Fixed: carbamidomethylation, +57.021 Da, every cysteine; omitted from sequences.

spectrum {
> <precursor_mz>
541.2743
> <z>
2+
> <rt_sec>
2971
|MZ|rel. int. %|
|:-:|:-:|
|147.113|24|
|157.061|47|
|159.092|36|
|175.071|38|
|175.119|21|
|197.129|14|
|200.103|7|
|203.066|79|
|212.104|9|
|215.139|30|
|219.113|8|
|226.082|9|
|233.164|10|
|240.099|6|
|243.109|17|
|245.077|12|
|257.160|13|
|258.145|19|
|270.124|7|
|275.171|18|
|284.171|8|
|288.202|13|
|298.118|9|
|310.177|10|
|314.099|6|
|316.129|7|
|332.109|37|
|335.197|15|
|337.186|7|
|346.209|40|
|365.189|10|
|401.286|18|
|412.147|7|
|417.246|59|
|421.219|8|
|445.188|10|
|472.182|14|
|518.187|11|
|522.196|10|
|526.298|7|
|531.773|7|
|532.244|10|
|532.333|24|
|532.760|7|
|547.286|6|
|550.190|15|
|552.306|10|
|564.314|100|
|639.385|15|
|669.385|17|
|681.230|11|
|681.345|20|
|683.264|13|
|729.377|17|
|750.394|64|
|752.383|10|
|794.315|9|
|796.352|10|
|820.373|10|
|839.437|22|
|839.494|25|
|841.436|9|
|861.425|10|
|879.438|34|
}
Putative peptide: ELSAEELYK
How sure: strong, 90%
Molecular formula: C48H76N10O18 | Mass error: +0.1 ppm | Matched intensity: 9% | Bonds covered: 5 of 8 | From protein: Eukaryotic translation initiation factor 4 gamma 3 (EIF4G3, A0A3Q1M1I5) | Position in protein: 1731-1739 | Protein's organism: Bos taurus | Measured neutral mass: 1080.534 Da | Order not shown by the fragments: E1-S3, E6-L7
Peak labels: 147.11 -> y1, 215.14 -> a2, 310.18 -> y2, 532.76 -> precursor-NH3^2+, 552.31 -> y4, 681.35 -> y5, 752.38 -> y6
Looks chimeric with: SDEWFAAQK, charge 2, m/z 541.25; its peaks: 203.07 -> b2, 275.17 -> y2, 332.11 -> b3, 346.21 -> y3, 417.25 -> y4, 518.19 -> b4, 564.31 -> y5, 750.39 -> y6, 879.44 -> y7

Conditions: In terms of species, the sample is from Bos taurus. Sample details: material: testes parenchyma. The proteins were cleaved with trypsin. Run on Q Exactive, fragmented with HCD.